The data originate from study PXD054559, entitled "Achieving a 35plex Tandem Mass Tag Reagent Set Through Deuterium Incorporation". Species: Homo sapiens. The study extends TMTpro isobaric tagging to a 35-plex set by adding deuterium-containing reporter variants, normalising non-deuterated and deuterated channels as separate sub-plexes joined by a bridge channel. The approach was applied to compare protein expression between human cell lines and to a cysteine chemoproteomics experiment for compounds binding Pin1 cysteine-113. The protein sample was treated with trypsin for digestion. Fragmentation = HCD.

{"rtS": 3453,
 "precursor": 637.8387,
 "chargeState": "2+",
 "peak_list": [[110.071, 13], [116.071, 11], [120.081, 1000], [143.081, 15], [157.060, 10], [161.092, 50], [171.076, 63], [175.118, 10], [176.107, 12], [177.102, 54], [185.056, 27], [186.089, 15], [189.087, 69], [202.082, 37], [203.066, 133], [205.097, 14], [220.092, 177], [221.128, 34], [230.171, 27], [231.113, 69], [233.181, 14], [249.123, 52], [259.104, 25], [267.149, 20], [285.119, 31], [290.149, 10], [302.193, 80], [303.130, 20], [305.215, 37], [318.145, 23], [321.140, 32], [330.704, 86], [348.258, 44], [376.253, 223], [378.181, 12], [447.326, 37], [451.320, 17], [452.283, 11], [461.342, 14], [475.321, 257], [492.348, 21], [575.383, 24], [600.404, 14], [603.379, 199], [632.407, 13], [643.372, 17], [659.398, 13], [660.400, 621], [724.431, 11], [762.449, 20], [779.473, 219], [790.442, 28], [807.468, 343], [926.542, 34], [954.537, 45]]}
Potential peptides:
- [TMTpro]-AVQGFFTSN | firm
Mods: a TMTpro tag on the N-terminus; Elemental formula: C52[13C]7H88N12[15N]2O17; Calculated monoisotopic mass: 1273.6627 Da; Cleavages seen: 7 of 8; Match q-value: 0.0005; Protein match: 26S proteasome non-ATPase regulatory subunit 3 (PSMD3, O43242); Residues: 116-124; Organism: Homo sapiens; Observed mass: 1273.663 Da; Cleavage: one end was not made by the enzyme; Residues whose order the peaks leave open: S8-N9
Identified fragments:
120.081  imm F
660.400  b_4
807.468  b_5
475.321  b_2
376.253  b_1
779.473  a_5
603.379  b_3
220.092  y_2
203.066  y_2-NH3
231.113  int. FT-H2O
189.087  int. TS
171.076  int. TS-H2O
177.102  int. GF-CO
249.123  int. FT
161.092  int. TS-CO
954.537  b_6
348.258  a_1
447.326  a_2
202.082  y_2-H2O
305.215  cleaved tag
221.128  int. FT-CO
926.542  a_6
321.140  y_3
790.442  b_5-NH3
575.383  a_3
303.130  y_3-H2O
643.372  b_4-NH3
186.089  int. QG
205.097  int. GF
632.407  a_4